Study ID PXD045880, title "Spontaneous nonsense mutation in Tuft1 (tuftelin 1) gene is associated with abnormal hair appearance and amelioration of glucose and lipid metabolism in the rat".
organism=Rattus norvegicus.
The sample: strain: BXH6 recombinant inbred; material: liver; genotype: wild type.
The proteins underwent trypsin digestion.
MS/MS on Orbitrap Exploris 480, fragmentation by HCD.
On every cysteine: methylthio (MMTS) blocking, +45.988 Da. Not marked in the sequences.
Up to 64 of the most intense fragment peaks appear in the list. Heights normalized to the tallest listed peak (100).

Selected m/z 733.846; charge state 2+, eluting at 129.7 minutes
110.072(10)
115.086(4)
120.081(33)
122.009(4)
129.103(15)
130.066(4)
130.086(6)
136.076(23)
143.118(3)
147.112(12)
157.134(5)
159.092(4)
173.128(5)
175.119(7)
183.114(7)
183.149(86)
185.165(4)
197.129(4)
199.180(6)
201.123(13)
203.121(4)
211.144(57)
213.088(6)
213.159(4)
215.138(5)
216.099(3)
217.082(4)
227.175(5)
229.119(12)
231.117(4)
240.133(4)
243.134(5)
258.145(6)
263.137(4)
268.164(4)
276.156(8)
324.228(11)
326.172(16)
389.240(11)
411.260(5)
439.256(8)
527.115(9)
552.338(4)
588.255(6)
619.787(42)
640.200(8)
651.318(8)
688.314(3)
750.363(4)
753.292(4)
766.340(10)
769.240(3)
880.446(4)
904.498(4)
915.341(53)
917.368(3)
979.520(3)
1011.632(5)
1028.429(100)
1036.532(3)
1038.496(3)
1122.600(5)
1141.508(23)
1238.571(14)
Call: LDPILCDCILEK - 99%
Matched intensity: 74%; Precursor neutral mass: 1465.677 Da
Interpreted peaks:
110.072(10) <unknown>
115.086(4) <unknown>
120.081(33) <unknown>
122.009(4) <unknown>
129.103(15) <y1-H2O+>
130.066(4) <unknown>
130.086(6) <y1-NH3+>
136.076(23) <unknown>
143.118(3) <unknown>
147.112(12) <y1+>
157.134(5) <unknown>
159.092(4) <unknown>
173.128(5) <unknown>
175.119(7) <unknown>
183.114(7) <unknown>
183.149(86) <PI-CO internal>
185.165(4) <unknown>
197.129(4) <unknown>
199.180(6) <IL-CO internal>
201.123(13) <a2+>
203.121(4) <unknown>
211.144(57) <PI internal>
213.088(6) <DP internal>
213.159(4) <unknown>
215.138(5) <LE-CO internal>
216.099(3) <unknown>
217.082(4) <unknown>
227.175(5) <IL internal>
229.119(12) <b2+>
231.117(4) <unknown>
240.133(4) <unknown>
243.134(5) <LE internal>
258.145(6) <y2-H2O+>
263.137(4) <unknown>
268.164(4) <unknown>
276.156(8) <y2+>
324.228(11) <PIL internal>
326.172(16) <b3+>
389.240(11) <y3+>
411.260(5) <a4+>
439.256(8) <b4+>
527.115(9) <LCDC internal>
552.338(4) <b5+>
588.255(6) <PILCD internal>
619.787(42) <y10++>
640.200(8) <unknown>
651.318(8) <y5+>
688.314(3) <unknown>
750.363(4) <unknown>
753.292(4) <unknown>
766.340(10) <y6+>
769.240(3) <unknown>
880.446(4) <unknown>
904.498(4) <unknown>
915.341(53) <y7+>
917.368(3) <unknown>
979.520(3) <unknown>
1011.632(5) <unknown>
1028.429(100) <y8+>
1036.532(3) <unknown>
1038.496(3) <unknown>
1122.600(5) <unknown>
1141.508(23) <y9+>
1238.571(14) <y10+>